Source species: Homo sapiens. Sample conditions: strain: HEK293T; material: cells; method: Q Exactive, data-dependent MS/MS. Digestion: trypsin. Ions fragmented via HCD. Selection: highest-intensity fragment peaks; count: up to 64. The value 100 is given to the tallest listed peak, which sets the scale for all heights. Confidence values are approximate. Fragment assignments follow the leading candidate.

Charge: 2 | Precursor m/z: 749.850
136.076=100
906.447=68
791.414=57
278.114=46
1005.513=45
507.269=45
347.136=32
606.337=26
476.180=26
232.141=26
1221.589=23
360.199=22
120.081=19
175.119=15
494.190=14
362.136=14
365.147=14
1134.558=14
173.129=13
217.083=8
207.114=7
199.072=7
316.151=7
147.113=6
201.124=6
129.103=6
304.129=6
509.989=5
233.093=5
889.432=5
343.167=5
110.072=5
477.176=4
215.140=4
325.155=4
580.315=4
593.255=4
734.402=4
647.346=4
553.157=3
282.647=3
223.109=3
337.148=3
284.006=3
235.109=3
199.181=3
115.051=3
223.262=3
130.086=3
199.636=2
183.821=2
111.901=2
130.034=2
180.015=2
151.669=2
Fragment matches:
175.12 y1 +R
232.14 y2 +G
360.20 y3 +Q
507.27 y4 +F
606.34 y5 +V
734.40 y6 +Q
791.41 y7 +G
906.45 y8 +D
1005.51 y9 +V
1134.56 y10 +E
1221.59 y11 +S
115.05 b1 +(carb)-A
278.11 b2 +Y
365.15 b3 +S
494.19 b4 +E
593.26 b5 +V
347.14 b3-H2O
476.18 b4-H2O
337.15 a3
199.07 int. SE-H2O
217.08 int. SE
316.15 int. SEV
120.08 immonium F
136.08 immonium Y
Best candidate: (carb)-AYSEVDGQVFQGR
Match confidence: secure
Also possible: nothing close
Formula: C64H95N19O23; Explained intensity: 82%; Cleavages seen: 12 of 12; Protein: Probable RNA-binding protein 19 (RBM19, Q9Y4C8); Species: Homo sapiens; Measured neutral mass: 1497.685 Da